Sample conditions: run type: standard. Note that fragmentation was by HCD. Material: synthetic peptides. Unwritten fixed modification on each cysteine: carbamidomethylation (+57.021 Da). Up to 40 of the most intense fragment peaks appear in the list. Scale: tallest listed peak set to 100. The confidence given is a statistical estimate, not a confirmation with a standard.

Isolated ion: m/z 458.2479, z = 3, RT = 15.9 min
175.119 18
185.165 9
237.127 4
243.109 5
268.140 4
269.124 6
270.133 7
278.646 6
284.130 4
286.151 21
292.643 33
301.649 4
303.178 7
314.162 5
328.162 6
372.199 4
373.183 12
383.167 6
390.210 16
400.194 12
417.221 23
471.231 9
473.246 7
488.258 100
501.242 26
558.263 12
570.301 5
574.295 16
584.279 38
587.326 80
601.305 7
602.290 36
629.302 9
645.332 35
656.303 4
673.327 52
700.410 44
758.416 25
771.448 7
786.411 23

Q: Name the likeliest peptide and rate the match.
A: RESQTALVANQR, probability 0.99

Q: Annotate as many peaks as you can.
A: 175.119: y1, 303.178: y2, 417.221: y3, 488.258: y4, 587.326: y5, 700.410: y6, 771.448: y7, 286.151: b2, 373.183: b3, 501.242: b4, 602.290: b5, 301.649: b5^2+, 673.327: b6, 786.411: b7, 400.194: y3-NH3, 471.231: y4-NH3, 570.301: y5-NH3, 268.140: b2-H2O, 269.124: b2-NH3, 584.279: b5-H2O, 292.643: b5-H2O^2+, 656.303: b6-NH3, 328.162: b6-H2O^2+, 473.246: a4, 574.295: a5, 645.332: a6, 758.416: a7, 243.109: int. NQ

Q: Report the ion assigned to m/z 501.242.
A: The peak at m/z 501.242 is assigned to b4, which represents the first 4 residues (RESQ), charge 1+.

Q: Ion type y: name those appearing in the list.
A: y1, y2, y3, y4, y5, y6 and y7.

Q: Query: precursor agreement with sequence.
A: Theoretical m/z 458.2479; mass error 0.0 ppm.